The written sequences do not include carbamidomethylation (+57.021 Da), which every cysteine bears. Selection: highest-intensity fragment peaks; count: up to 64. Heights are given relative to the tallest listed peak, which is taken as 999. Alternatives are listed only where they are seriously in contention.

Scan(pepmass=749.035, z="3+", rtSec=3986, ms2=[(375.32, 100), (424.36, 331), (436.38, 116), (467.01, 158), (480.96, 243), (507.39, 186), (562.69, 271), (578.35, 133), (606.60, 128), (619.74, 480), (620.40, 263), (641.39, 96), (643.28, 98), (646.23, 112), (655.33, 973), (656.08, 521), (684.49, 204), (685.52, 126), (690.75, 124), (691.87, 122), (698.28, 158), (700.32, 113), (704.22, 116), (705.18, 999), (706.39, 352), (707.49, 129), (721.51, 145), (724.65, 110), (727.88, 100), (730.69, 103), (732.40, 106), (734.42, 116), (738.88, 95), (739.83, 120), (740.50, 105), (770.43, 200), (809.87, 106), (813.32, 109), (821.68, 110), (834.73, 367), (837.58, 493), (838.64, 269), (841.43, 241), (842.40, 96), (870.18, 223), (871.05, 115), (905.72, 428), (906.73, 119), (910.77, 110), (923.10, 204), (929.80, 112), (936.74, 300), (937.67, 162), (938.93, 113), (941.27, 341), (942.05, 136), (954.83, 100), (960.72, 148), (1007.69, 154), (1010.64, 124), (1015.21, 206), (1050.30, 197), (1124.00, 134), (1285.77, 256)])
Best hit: RFGADHYIYN[Deamidated]AVMQAAAFAK
Reliability: 90%
Mods: deamidation on N10 | Theoretical neutral mass: 2244.0786 Da | Matched intensity: 54% | Bonds covered: 12 of 19 | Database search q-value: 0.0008 | Protein: Mitochondrial RNA binding complex 1 subunit (Tb10.70.7960, Q38CK0) | Position in protein: 139-158 | Species: Trypanosoma brucei | Residues whose order the peaks leave open: R1-H6, Y9-N10, F18-A19
Annotated peaks: b12^2 at 705.18, b11^2 at 655.33, y8 at 837.58, b10^2 at 619.74, b16^2 at 905.72, b14^2 at 834.73, b17^2 at 941.27, b7^2 at 424.36, y9 at 936.74, y8 M+1 at 838.64, y12 at 1285.77, b8^2 at 480.96, b15^2 at 870.18, b6 at 684.49, b13^2 at 770.43, b19^2 at 1050.30, y5 at 507.39, y9 M+1 at 937.67, y10 at 1007.69, b8 at 960.72, y6 at 578.35, y4 at 436.38

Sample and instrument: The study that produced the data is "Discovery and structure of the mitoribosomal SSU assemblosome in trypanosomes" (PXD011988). Origin (species): Trypanosoma brucei brucei TREU927. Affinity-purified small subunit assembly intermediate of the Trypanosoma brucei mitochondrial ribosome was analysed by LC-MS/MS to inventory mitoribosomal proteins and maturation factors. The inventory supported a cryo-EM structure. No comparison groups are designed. Sample conditions: strain: TREU927; material: affinity-purified mitoribosomal small subunit assembly intermediate. The digesting enzyme was trypsin. The experiment used LTQ Orbitrap Elite as its mass spectrometer. Fragments were measured at unit resolution, so match them within 0.5 m/z.